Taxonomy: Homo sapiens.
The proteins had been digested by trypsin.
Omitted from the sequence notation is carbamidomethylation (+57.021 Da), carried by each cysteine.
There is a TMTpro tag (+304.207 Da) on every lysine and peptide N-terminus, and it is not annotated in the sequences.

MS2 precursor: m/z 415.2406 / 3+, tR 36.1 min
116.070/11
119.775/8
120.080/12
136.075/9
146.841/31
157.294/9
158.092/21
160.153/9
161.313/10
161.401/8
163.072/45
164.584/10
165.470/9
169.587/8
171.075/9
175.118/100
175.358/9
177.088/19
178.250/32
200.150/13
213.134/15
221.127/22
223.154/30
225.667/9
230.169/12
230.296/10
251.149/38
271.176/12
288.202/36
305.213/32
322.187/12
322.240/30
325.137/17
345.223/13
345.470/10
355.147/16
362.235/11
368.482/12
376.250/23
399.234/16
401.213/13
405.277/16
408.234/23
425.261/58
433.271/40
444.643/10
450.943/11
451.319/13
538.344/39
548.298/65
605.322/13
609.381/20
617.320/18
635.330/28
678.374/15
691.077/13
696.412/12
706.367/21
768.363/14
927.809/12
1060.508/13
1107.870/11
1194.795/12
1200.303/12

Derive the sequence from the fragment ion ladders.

From precursor m/z 415.2406 and charge 3+, the neutral mass comes to 1242.700 Da.

Start at 19.018 (water plus a proton) and follow the y series from the C-terminus:
y1 175.118: +156.100 = R
y2 288.202: +113.084 = L/I
y3 425.261: +137.059 = H
y4 538.344: +113.083 = L/I
y5 609.381: +71.037 = A
y6 696.412: +87.031 = S
MH+ exceeds the last y ion by 547.30, corresponding to possibly D + Q, or E + N, or G + W, after taking off the terminal +304.21

b ions in order from the N-terminus, measured from a proton (1.007):
b1 433.271: +432.264 = Q with the terminal +304.21
b2 548.298: +115.027 = D
b3 635.330: +87.032 = S
b4 706.367: +71.037 = A

The spectrum is assigned to QDSAIHLR, calculated mass 1242.701 Da. The ladders do not distinguish L from I.

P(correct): 99%
Peak labels: y1+ +R (175.118); y2+ +L (288.202); y3+ +H (425.261); y3++ (213.134); y4+ +I (538.344); y5+ +A (609.381); y6+ +S (696.412); b1+ +Q (433.271); b2+ +D (548.298); b3+ +S (635.330); b4+ +A (706.367); y1-NH3+ (158.092); y2-NH3+ (271.176); y3-NH3+ (408.234); b3-H2O+ (617.320); a1+ (405.277); a4+ (678.374); internal IH-CO (223.154); internal IH (251.149); internal AIH (322.187); intact tag (305.213)